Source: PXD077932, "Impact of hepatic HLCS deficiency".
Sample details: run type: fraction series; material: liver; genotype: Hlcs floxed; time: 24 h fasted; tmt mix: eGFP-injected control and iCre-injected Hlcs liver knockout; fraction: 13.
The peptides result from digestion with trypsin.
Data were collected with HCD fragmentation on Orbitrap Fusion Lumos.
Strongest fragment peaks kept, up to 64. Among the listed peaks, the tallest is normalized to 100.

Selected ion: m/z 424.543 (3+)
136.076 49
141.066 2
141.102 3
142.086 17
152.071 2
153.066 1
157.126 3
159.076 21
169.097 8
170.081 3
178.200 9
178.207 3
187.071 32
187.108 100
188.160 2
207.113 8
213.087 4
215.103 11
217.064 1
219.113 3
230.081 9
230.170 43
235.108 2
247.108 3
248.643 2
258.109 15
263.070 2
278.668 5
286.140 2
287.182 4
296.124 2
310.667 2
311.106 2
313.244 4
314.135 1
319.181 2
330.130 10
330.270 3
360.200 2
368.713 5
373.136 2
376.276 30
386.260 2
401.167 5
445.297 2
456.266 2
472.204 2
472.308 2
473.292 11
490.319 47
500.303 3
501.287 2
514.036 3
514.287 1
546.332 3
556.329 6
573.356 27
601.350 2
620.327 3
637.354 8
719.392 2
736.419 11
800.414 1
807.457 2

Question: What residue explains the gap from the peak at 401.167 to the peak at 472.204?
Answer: The spacing comes out at 71.037. That corresponds to alanine (A), residue mass 71.037.

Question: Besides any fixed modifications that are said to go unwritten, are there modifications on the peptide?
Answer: Yes, modified as follows: oxidation on M7 and a TMT 6/10/11-plex tag on K9.

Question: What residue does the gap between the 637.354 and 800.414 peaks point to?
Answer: Measured gap 163.060 versus residue mass 163.063: a match to tyrosine (Y).

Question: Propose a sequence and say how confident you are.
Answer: DVDAAYM(ox)NK(tmt)
ID confidence: confident, 99%

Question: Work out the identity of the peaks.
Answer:
136.076: immonium Y
159.076: DA-CO internal
187.071: DA internal
187.108: a2
207.113: AY-CO internal
215.103: b2
230.170: cleaved tag
235.108: AY internal
258.109: DAA internal
286.140: VDA internal
287.182: y3-CH4SO++
310.667: y3-NH3++
311.106: YM(ox) internal
319.181: y3++
330.130: b3
376.276: y1
401.167: b4
472.204: b5
472.308: y2-H2O
473.292: y2-NH3
490.319: y2
573.356: y3-CH4SO
620.327: y3-NH3
637.354: y3
736.419: y4-CH4SO
800.414: y4
807.457: y5-CH4SO

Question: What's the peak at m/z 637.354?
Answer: Ion: y3. m/z: 637.354. Corresponds to the last 3 residues (MNK), charge 1+.

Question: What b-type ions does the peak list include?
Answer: b2, b3, b4 and b5.

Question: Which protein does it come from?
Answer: Keratin, type II cytoskeletal 5 (Krt5, Q922U2), residues 272 to 280 (shared; other genes: 6).